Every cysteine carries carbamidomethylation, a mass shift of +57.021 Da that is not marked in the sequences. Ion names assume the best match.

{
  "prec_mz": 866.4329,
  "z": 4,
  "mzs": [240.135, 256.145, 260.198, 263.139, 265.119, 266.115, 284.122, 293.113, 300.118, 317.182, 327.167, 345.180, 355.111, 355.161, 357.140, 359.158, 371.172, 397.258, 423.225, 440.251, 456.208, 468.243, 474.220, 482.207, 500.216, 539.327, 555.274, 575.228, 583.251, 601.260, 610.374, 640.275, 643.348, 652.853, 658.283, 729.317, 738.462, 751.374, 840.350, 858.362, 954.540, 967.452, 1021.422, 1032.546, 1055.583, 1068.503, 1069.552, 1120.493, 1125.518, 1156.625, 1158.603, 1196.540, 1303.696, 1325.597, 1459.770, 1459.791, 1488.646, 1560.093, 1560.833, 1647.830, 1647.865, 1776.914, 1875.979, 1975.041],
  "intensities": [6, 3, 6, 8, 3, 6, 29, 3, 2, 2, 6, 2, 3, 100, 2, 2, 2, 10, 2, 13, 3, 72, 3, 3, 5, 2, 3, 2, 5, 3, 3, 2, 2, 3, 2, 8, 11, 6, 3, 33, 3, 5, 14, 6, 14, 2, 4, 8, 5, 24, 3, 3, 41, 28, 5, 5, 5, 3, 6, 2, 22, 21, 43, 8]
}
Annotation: y2 +LK (260.20) | y3 +H (397.26) | y5 +AA (539.33) | y6 +A (610.37) | y7 +K (738.46) | y9 +TD (954.54) | y10 +T (1055.58) | y11 +T (1156.63) | y12 +F (1303.70) | y14 +GV (1459.79) | y15 +T (1560.83) | y16 +S (1647.87) | y17 +E (1776.91) | y18 +V (1875.98) | y19 +V (1975.04) | y20²⁺ +Y (1069.55) | b3 +DPA (284.12) | b4 +A (355.16) | b5 +I (468.24) | b7 +PW (751.37) | b9 +SE (967.45) | b10 +T (1068.50) | b11 +G (1125.52) | b12 +A (1196.54) | b13 +E (1325.60) | b14 +Y (1488.65) | y12-H2O²⁺ (643.35) | b3-H2O (266.12) | a4 (327.17) | a5 (440.25) | int PAA (240.14) | int YV (263.14) | int EY-CO (265.12) | int EY (293.11) | int ETGA (359.16) | int PWS (371.17) | int PWSE (500.22) | int PWSET (601.26) | int PWSETG (658.28)
Call: DPAAIPWSETGAEYVVESTGVFTTTDKAAAHLK (prob. 98%)
PTMs: none; Precursor error: +1.0 ppm; Intensity explained: 81%; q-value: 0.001; Neutral mass: 3461.702 Da

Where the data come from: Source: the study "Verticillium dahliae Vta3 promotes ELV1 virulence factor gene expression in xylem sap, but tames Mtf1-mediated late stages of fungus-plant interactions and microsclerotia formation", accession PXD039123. This sample is of Verticillium dahliae JR2 origin. The sample: strain: JR2; material: mycelium; medium: potato dextrose medium; time: 5 days growth; extract: GFP-Trap pull-down eluate. Protease: trypsin. The experiment used Q Exactive HF as its mass spectrometer. Fragment peaks have been charge-reduced to 1+ wherever their charge could be determined.